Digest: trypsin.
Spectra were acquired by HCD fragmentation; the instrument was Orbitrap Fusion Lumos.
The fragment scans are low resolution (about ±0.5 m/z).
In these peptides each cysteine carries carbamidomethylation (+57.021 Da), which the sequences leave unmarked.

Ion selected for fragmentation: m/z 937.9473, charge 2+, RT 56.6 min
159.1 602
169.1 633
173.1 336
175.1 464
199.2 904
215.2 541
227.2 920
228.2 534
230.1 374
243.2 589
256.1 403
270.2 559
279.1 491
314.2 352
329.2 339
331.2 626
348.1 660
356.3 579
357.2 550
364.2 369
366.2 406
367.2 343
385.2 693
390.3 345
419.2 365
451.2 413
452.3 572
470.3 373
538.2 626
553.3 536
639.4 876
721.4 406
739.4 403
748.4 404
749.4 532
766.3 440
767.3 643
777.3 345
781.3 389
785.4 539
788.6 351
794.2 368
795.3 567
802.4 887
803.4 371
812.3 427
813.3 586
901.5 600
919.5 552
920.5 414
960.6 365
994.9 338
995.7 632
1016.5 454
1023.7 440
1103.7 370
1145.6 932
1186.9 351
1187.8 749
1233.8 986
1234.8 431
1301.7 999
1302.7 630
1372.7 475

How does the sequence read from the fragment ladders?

The precursor ion at m/z 937.9473 carries charge 2+, so its neutral mass is 1873.880 Da.

y series from the C-terminal end, starting value H2O + H+ (19.018):
y? 364.2: +345.2 = unidentified residues
y? 451.2: +87.0 = S
y? 538.2: +87.0 = S
y? 639.4: +101.2 = T
y? 802.4: +163.0 = Y
y? 901.5: +99.1 = V
y? 1016.5: +115.0 = D
y? 1145.6: +129.1 = E
y? 1301.7: +156.1 = possibly R, or G + V
y? 1372.7: +71.0 = A
The gap from the last y ion to the whole peptide (MH+) is 502.2, which corresponds to unidentified residues

b ladder from the N-terminus, baseline proton = 1.007:
b2 227.2: +226.2 = possibly E + P, or L/I + L/I
b3 356.3: +129.1 = E

b 356.3 plus y 1372.7 differs from the neutral mass plus two protons by 146.9 = F

Together the steps give [226.2 Da]EFA[156.1 Da]EDVYTSS[345.2 Da], with each open stretch written as its mass.

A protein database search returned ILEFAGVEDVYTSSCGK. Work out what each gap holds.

226.2 = IL (calculated 226.168)
156.1 = GV (calculated 156.090)
345.2 = C[+57.0215]GK (calculated 345.147)
Total: 1873.877 Da calculated, 1873.880 Da from the precursor.

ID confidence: 0.99
Peak assignments:
y3: 364.2
y4: 451.2
y5: 538.2
y6: 639.4
y7: 802.4
y8: 901.5
y9: 1016.5
y10: 1145.6
y12: 1301.7
y13: 1372.7
b2: 227.2
b3: 356.3
a2: 199.2
y7 iso1: 803.4
y12 iso1: 1302.7